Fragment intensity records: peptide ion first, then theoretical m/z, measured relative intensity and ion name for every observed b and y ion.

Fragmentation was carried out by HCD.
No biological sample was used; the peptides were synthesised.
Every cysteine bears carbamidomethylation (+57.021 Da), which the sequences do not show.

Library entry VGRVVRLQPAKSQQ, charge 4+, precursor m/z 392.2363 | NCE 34
147.0764 24 y1
157.0972 1 b2
260.8449 2 b7 3+
303.5311 4 b8 3+
313.1983 6 b3
329.6796 2 y6 2+
334.2217 25 b6 2+
362.1670 1 y3
390.7638 13 b7 2+
412.2667 3 b4
431.2701 14 b12 3+
454.7931 100 b8 2+
473.9563 4 b13 3+
489.6232 16 y13 3+
503.3195 6 b9 2+
511.3351 1 b5
538.8380 48 b10 2+
561.2991 3 y5
602.8855 17 b11 2+

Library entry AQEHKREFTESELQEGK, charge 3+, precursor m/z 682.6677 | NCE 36
147.1128 35 y1
200.1030 61 b2
204.1343 100 y2
329.1456 13 b3
333.1768 37 y3
375.7039 4 b6 2+
440.2252 7 b7 2+
461.2354 20 y4
466.2045 11 b4
513.7594 12 b8 2+
564.2833 15 b9 2+
574.3195 28 y5
594.2994 3 b5
628.8046 21 b10 2+
672.3206 18 b11 2+
703.3621 10 y6
726.8519 11 y12 2+
736.8419 77 b12 2+
790.3941 31 y7
790.8994 26 y13 2+
793.3839 54 b13 2+
857.4132 20 b14 2+
859.4288 29 y14 2+
879.4431 7 b7
919.4367 14 y8
921.9345 8 b15 2+
923.9501 40 y15 2+
950.4452 3 b16 2+
1020.4844 12 y9
1026.5116 7 b8
1127.5592 2 b9
1256.6018 7 b10
1472.6764 7 b12
1585.7605 3 b13

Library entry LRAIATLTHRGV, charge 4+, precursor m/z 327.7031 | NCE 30
118.0863 2 y1
171.1184 3 b3 2+
234.6375 18 y4 2+
270.1924 45 b2
285.1613 24 y5 2+
331.2088 13 y3
341.2296 52 b3
341.7034 21 y6 2+
392.2272 13 y7 2+
427.7458 11 y8 2+
454.3136 28 b4
468.2677 48 y4
569.3154 100 y5
682.3995 30 y6
783.4471 4 y7

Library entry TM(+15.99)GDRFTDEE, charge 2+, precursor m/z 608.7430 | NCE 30
148.0604 51 y1
249.0903 35 b2
277.1030 8 y2
306.1118 3 b3
362.6578 1 b6 2+
392.1300 6 y3
413.1816 6 b7 2+
421.1388 3 b4
470.6951 34 b8 2+
484.7014 6 y8 2+
493.1776 4 y4
535.2164 29 b9 2+
558.2191 6 y9 2+
577.2399 23 b5
640.2460 2 y5
724.3083 10 b6
796.3472 6 y6
825.3560 16 b7
911.3741 5 y7
940.3829 34 b8
968.3956 100 y8
1069.4255 23 b9
1115.4310 7 y9

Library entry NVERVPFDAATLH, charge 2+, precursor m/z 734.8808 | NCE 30
156.0768 14 y1
214.1186 11 b2
370.2085 27 y3
441.2456 11 y4
479.2431 16 b8 2+
499.2623 14 b4
512.2827 35 y5
514.7616 59 b9 2+
550.2802 32 b10 2+
563.8038 5 y10 2+
598.3307 22 b5
627.3097 3 y6
695.3835 3 b6
842.4519 11 b7
871.4308 19 y8
957.4789 100 b8
970.4993 5 y9
1028.5160 19 b9
1099.5531 97 b10
1255.6429 5 y11

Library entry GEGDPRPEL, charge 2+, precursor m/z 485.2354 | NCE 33
132.1019 2 y1
187.0713 19 b2
244.0928 4 b3
306.1792 3 y5 2+
358.1973 4 y3
359.1198 2 b4
514.2984 2 y4
611.3511 100 y5
783.3995 6 y7

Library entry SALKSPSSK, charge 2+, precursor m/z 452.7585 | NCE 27
147.1128 40 y1
159.0764 48 b2
234.1448 15 y2
272.1605 18 b3
317.1819 11 y6 2+
321.1768 4 y3
373.7240 94 y7 2+
400.2554 4 b4
409.2425 34 y8 2+
418.2296 29 y4
505.2617 100 y5
633.3566 86 y6
671.3723 10 b7
746.4407 62 y7
758.4043 12 b8
817.4778 3 y8

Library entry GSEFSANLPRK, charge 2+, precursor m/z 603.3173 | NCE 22
145.0608 9 b2
147.1128 5 y1
274.1034 33 b3
303.2139 3 y2
393.2350 14 y7 2+
400.2667 79 y3
421.1718 20 b4
466.7693 70 y8 2+
508.2038 10 b5
513.3508 22 y4
530.2645 2 b10 2+
531.2905 57 y9 2+
574.8066 17 y10 2+
579.2409 10 b6
627.3937 47 y5
693.2839 3 b7
698.4308 45 y6
785.4628 100 y7
806.3679 23 b8
932.5312 47 y8
1059.5217 9 b10
1061.5739 3 y9

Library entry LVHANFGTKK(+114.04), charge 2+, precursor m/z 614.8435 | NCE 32
213.1598 5 b2
261.1557 36 y1
350.2187 51 b3
389.2507 16 y2
421.2558 7 b4
490.2984 4 y3
508.7672 100 y8 2+
535.2987 6 b5
547.3198 14 y4
558.3015 24 y9 2+
694.3882 15 y5
808.4312 39 y6
840.4363 9 b8
879.4683 46 y7
968.5312 5 b9
1016.5272 22 y8